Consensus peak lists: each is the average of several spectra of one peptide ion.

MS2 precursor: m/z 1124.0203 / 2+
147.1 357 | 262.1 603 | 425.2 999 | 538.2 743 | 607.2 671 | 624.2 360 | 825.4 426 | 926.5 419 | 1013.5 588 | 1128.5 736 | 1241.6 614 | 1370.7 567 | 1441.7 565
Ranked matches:
- GESLNSAM[+15.9949]AELDSTSSLLYDK (almost certain)
PTMs: oxidation on M8
Chemical formula: C93H151N23O39S
Share of listed intensity explained: 87%
Bond coverage: 11 of 20
What each peak is: 147.1 (y1); 262.1 (y2); 425.2 (y3); 538.2 (y4); 825.4 (y7); 926.5 (y8); 1013.5 (y9); 1128.5 (y10); 1241.6 (y11); 1370.7 (y12); 1441.7 (y13)

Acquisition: The biological material was derived from Zea mays. Fragmentation type: HCD. Fragment m/z values are accurate only to about 0.5.